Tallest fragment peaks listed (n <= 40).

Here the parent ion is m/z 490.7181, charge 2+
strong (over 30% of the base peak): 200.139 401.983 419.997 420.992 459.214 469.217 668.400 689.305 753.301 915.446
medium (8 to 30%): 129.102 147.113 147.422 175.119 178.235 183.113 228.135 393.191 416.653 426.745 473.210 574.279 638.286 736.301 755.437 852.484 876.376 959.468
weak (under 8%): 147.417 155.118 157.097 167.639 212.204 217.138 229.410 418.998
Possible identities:
#1 NIDNMAM(+15.99)R: fairly high, 85%
#2 NIDNM(+15.99)AMR: very low, 10%
These differ only in where the modification sits.
PTMs: oxidation on M7; Formula: C37H65N13O14S2; Precursor error: +0.1 ppm; Explained intensity: 30%; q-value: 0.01; Organism: Trichoplusia ni; Observed mass: 979.422 Da; Order not shown by the fragments: N1-I2, D3-M5, A6-M7
Peaks accounted for for the leading candidate: 175.119 is y(1), 393.191 is y(3), 753.301 is y(6), 228.135 is b(2), 574.279 is y(5)-CH4SO, 689.305 is y(6)-CH4SO, 200.139 is a(2)

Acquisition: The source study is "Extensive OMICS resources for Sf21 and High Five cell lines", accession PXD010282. Species listed for the study: Spodoptera frugiperda and Trichoplusia ni. Sample conditions: strain: High Five; material: cells; extract: tryptic peptides, high pH reversed-phase prefractionated; method: MaxQuant Andromeda peak list, HCD FTMS. Cleaved with trypsin. Peaks come from MaxQuant's processed lists, in which most multiply charged fragments are given as 1+.